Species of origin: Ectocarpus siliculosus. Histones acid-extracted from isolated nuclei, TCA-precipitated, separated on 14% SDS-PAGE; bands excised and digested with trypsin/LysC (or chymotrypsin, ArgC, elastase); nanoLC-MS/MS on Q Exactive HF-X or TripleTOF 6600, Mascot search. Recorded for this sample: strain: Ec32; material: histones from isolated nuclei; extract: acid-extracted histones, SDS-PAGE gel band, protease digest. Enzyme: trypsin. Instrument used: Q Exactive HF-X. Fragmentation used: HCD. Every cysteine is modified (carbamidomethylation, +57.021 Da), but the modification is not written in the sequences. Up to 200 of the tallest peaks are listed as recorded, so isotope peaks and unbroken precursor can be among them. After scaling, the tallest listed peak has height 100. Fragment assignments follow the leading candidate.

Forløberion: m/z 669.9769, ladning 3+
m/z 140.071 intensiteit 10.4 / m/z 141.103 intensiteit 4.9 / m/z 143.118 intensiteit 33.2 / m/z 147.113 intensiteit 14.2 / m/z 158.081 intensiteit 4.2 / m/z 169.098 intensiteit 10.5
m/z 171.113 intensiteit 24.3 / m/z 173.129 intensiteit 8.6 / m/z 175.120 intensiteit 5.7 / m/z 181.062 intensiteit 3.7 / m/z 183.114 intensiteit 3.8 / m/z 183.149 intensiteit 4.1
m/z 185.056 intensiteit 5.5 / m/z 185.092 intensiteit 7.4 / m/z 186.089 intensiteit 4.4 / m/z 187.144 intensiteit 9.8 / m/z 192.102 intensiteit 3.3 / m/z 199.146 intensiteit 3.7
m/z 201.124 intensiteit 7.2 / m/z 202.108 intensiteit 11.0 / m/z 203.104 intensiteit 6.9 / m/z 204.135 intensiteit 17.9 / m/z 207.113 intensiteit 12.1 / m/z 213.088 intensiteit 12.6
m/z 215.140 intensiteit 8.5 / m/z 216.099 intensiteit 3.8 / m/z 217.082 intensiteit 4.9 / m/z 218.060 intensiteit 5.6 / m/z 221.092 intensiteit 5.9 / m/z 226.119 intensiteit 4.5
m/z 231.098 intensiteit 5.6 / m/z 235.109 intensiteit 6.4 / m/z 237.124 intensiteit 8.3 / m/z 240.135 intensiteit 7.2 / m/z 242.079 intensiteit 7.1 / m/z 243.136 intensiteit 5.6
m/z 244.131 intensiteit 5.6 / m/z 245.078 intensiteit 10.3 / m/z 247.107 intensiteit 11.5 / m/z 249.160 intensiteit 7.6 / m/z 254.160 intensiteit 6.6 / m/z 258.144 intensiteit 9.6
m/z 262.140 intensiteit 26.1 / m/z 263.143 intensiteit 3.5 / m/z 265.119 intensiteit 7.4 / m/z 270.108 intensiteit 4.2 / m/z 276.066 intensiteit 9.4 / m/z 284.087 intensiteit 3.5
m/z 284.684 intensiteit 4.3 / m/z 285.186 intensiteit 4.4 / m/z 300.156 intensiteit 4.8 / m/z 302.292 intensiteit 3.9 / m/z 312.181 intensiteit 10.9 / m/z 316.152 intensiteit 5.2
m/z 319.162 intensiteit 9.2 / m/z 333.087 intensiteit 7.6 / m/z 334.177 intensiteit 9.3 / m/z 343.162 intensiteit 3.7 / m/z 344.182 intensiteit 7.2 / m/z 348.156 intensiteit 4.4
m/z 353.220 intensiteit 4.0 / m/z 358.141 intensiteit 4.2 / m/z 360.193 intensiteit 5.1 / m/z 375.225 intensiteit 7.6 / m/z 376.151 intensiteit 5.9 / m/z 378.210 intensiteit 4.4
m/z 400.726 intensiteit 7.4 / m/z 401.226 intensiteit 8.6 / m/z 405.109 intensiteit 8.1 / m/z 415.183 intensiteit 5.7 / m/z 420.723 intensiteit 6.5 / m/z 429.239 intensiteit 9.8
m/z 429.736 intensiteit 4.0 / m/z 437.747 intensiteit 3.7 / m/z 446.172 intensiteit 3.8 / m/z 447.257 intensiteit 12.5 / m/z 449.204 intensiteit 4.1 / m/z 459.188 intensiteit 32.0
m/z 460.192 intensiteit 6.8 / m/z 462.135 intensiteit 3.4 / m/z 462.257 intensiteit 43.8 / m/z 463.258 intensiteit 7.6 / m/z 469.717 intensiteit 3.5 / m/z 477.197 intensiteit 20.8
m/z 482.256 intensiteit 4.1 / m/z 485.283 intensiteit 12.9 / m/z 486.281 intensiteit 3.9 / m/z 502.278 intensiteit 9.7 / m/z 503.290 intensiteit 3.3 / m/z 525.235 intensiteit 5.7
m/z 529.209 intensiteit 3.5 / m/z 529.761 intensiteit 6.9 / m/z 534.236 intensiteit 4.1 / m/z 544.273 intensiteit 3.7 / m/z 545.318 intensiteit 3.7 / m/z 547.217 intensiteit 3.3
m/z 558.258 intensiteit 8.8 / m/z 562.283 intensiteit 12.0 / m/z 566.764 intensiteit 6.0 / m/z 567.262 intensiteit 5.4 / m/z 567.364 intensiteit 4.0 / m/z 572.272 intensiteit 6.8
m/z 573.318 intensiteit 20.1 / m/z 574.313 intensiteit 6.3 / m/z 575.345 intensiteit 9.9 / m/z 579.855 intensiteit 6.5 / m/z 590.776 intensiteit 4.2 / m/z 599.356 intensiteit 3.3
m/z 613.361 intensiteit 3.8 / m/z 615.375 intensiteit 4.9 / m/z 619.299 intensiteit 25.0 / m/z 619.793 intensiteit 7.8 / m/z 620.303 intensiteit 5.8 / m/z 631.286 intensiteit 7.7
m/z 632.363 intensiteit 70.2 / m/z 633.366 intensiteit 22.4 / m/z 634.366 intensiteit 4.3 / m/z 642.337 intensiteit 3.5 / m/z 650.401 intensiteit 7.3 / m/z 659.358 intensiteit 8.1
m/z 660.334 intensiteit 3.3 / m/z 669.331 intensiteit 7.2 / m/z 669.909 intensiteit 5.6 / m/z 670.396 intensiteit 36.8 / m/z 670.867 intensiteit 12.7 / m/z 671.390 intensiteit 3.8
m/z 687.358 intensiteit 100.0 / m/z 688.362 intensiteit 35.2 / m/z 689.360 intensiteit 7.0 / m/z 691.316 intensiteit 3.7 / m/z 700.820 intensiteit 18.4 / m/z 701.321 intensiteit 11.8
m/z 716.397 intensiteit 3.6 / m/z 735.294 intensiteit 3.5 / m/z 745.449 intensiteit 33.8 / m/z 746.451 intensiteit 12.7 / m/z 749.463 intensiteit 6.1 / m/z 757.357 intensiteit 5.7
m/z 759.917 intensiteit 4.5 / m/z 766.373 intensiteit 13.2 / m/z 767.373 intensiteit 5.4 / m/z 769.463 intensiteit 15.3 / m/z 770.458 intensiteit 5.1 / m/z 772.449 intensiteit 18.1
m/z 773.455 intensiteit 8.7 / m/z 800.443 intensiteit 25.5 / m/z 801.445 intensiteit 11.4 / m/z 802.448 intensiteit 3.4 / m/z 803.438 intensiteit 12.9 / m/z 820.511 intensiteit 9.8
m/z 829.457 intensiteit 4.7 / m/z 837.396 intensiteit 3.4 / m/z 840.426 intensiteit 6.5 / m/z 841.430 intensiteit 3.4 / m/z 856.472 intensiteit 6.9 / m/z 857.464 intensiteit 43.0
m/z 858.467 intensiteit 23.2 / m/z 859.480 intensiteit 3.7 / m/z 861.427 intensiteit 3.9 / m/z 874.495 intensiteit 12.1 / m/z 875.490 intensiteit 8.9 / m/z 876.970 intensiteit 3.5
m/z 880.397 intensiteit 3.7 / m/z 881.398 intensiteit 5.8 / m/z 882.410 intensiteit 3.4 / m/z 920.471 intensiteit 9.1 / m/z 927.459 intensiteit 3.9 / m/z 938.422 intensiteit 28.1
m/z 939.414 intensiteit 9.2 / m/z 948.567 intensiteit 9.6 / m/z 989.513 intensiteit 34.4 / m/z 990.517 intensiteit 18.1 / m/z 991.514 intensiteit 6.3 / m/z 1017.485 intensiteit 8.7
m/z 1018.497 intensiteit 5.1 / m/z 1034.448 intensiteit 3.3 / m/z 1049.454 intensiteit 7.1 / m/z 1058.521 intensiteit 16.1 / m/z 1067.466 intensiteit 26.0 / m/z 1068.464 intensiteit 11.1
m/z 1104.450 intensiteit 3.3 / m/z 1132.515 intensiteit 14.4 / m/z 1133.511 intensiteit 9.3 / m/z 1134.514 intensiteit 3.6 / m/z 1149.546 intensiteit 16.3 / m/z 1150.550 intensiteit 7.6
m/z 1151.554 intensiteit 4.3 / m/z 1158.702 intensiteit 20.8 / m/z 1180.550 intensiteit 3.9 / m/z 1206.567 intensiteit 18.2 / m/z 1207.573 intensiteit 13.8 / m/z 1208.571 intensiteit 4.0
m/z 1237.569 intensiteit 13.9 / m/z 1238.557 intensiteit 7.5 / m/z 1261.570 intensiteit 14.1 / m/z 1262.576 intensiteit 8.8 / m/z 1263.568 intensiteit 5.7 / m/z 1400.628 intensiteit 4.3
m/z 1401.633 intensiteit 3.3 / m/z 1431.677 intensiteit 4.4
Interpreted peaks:
147.113,y1 +K
204.135,y2 +G
319.162,y3 +D
447.257,y4 +K
562.283,y5 +N[Deamidated]
619.299,y6 +G
766.373,y7 +F
881.398,y8 +D
938.422,y9 +G
469.717,y9++
1067.466,y10 +E
534.236,y10++
1180.550,y11 +I
590.776,y11++
1237.569,y12 +G
1400.628,y13 +Y
700.820,y13++
757.357,y14++ +L
231.098,b2 +ET
544.273,y5-H2O
1049.454,y10-H2O
525.235,y10-H2O++
213.088,b2-H2O
376.151,b3-H2O
477.197,b4-H2O
203.104,a2
300.156,int GIE
334.177,int LYG
415.183,int IEGD
620.303,y6 13C
701.321,y13++ 13C
767.373,y7 13C
882.410,y8 13C
1068.464,y10 13C
1401.633,y13 13C
Putative peptide: ETYTLYGIEGDFGN[Deamidated]KDGK - very strong, 99%
Modifications: deamidation on N14
Precursor mass error: -1.0 ppm
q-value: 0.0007
Neutral mass: 2006.909 Da